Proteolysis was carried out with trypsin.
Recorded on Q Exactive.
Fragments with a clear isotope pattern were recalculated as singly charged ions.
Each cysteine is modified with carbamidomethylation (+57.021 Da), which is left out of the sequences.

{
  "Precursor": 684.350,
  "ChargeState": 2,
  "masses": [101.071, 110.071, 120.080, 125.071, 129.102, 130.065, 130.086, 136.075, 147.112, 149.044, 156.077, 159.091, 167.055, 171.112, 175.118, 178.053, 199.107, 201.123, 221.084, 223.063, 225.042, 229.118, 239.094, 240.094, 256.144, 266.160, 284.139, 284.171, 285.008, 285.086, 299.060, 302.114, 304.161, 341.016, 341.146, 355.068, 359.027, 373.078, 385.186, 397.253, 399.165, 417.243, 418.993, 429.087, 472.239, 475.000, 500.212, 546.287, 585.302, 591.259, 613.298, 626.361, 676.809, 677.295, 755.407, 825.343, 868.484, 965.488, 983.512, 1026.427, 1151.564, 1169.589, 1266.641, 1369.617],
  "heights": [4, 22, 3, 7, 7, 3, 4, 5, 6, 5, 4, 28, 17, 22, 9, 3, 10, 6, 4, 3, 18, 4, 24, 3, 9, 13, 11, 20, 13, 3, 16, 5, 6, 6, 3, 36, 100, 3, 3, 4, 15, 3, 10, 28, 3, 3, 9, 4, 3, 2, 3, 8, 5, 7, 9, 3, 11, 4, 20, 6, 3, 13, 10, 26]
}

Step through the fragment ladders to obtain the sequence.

The neutral mass of the precursor (m/z 684.350, 2+) is 1366.685 Da.

Take water plus a proton (19.018) as the start and read the y series from the C-terminus:
y1 147.112: +128.094 = K
y2 284.171: +137.059 = H
y3 397.253: +113.082 = L/I
y5 626.361: +229.108 = possibly Q + T
y6 755.407: +129.046 = E
y7 868.484: +113.077 = L/I
y8 983.512: +115.028 = D
y9 1169.589: +186.077 = W
y10 1266.641: +97.052 = P
Mass difference, last y ion to MH+: 101.05 = T

The b ladder begins at 1.007 (a proton) and is read from the N-terminus:
b2 199.107: +198.100 = possibly P + T
b3 385.186: +186.079 = W
b4 500.212: +115.026 = D
b5 613.298: +113.086 = L/I

So far the sequence reads TPWDLE{229.108}LHK, with masses in place of the unread parts. I and L are not distinguished.

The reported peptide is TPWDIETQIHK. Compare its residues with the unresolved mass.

229.108 Da is TQ, whose residues add up to 229.106.
Calculated mass 1366.688 Da; observed 1366.685 Da.

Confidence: 0.99
Assigned peaks:
- immonium W, 159.091
- immonium H, 110.071
- a2, 171.112
- y2, 284.171
- y8, 983.512
- PWD internal, 399.165
- y9, 1169.589
- y2-H2O, 266.160
- y7, 868.484
- y10, 1266.641
- b2, 199.107
- y6, 755.407
- b4, 500.212
- y5, 626.361
- y1-H2O, 129.102
- y1, 147.112
- immonium Q, 101.071
- y1-NH3, 130.086
- y3, 397.253
- y9²⁺, 585.302
- IETQ internal, 472.239
- b5, 613.298
- b3, 385.186